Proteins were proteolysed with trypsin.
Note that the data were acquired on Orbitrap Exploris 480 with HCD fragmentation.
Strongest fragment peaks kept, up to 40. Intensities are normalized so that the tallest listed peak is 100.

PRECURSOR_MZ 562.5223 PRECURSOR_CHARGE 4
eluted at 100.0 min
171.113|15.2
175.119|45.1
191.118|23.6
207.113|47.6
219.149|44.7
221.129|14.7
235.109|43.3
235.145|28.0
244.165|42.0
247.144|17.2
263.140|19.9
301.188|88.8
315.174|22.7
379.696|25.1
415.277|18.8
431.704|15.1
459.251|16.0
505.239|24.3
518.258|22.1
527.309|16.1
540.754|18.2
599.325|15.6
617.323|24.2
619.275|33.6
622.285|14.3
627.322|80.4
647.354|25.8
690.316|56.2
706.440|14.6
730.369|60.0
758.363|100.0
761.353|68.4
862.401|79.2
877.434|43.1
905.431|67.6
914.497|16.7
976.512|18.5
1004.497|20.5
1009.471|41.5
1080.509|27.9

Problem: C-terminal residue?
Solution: Arginine [R].

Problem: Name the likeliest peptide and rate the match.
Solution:
1. ERINGGMFVYAFTAAC[+57.0215]FHR [99%]

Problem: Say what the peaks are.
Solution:
y1+	175.119
y3+	459.251
y4+	619.275
y5+	690.316
y6+	761.353
y7+	862.401
y7++	431.704
y8+	1009.471
y8++	505.239
y9+	1080.509
y9++	540.754
y10++	622.285
b6+	627.322
b7+	758.363
b8+	905.431
b9+	1004.497
b3-H2O++	191.118
a6+	599.325
a7+	730.369
a8+	877.434
a9+	976.512
internal-YA-CO	207.113
internal-FV-CO	219.149
internal-YA	235.109
internal-VY-CO	235.145
internal-FV	247.144
internal-VY	263.140

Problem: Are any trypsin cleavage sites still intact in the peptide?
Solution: Number missed: 1, directly after R2.

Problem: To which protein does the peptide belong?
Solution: Sex-specific storage-protein 1 (SP1, P09179), residues 136 to 154 (not unique: other genes encoding it, 1).

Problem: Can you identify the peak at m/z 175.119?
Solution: m/z 175.119 = y1+; the last residue (R), charge 1+.